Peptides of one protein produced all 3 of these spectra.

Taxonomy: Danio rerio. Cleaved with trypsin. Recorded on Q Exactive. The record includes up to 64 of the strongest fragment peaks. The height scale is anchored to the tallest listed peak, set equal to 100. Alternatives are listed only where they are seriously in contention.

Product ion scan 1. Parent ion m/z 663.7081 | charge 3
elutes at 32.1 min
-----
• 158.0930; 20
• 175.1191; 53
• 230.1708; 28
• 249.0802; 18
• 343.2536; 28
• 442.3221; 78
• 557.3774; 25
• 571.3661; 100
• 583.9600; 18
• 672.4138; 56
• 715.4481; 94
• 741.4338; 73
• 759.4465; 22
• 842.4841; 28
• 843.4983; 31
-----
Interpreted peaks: 571.3661 [b3] | 715.4481 [y7] | 442.3221 [b2] | 741.4338 [b5-H2O] | 672.4138 [b4] | 175.1191 [y1] | 843.4983 [y8] | 230.1708 [tag ion] | 842.4841 [b6-H2O] | 343.2536 [b1] | 557.3774 [y5] | 759.4465 [b5] | 158.0930 [y1-NH3]
Likeliest peptide: [+229.1629]-LVETSTASGAQGTAVLVR (99%)

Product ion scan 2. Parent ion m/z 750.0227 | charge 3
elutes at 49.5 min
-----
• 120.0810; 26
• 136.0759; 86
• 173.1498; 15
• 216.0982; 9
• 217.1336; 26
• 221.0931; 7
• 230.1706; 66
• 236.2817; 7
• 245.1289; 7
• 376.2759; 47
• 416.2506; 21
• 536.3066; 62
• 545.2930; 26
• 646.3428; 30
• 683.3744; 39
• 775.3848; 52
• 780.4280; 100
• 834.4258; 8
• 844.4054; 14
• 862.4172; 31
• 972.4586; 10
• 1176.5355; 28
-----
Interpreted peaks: 780.4280 [y4] | 136.0759 [imm(Y)] | 230.1706 [tag ion] | 536.3066 [y2] | 775.3848 [b4] | 376.2759 [y1] | 683.3744 [y3] | 862.4172 [b5] | 646.3428 [b3] | 1176.5355 [b8] | 120.0810 [imm(F)] | 545.2930 [b2] | 217.1336 [internal PF-CO] | 416.2506 [b1] | 844.4054 [b5-H2O] | 972.4586 [b6-H2O] | 216.0982 [internal SQ] | 834.4258 [a5] | 221.0931 [internal GY] | 245.1289 [internal PF]
Likeliest peptide: [+229.1629]-WETESQEGYEPFC[+57.0215]K[+229.1629] (99%)

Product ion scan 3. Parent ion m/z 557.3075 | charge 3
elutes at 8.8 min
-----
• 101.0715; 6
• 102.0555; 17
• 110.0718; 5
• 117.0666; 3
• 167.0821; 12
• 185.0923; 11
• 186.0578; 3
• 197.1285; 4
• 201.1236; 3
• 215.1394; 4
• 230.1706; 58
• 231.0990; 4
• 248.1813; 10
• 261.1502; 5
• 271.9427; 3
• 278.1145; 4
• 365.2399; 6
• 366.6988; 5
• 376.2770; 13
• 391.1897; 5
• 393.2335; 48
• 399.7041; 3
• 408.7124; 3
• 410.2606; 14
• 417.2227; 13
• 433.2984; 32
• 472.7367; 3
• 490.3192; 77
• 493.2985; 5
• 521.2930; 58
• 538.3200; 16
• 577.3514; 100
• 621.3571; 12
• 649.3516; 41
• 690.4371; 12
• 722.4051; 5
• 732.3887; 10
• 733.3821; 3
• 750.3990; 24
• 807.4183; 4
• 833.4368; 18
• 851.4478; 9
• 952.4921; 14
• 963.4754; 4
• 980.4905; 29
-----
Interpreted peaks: 577.3514 [y4] | 490.3192 [y3] | 521.2930 [b2] | 230.1706 [tag ion] | 393.2335 [b1] | 649.3516 [b3] | 433.2984 [y2] | 980.4905 [b6] | 750.3990 [b4] | 833.4368 [b5-H2O] | 102.0555 [imm(E)] | 952.4921 [a6] | 376.2770 [y1] | 690.4371 [y5] | 621.3571 [a3] | 732.3887 [b4-H2O] | 851.4478 [b5] | 365.2399 [a1] | 101.0715 [imm(Q)] | 722.4051 [a4] | 493.2985 [a2] | 231.0990 [internal TE] | 201.1236 [internal IS]
Likeliest peptide: [+229.1629]-YQQTTEISGGK[+229.1629] (99%)

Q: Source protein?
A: Gastrotropin (fabp6, Q6IMW5).

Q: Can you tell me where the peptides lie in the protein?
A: WETESQEGYEPFCK (7-20), YQQTTEISGGK (98-108), LVETSTASGAQGTAVLVR (109-126).

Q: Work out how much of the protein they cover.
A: 33% of the protein: 43 of 131 residues.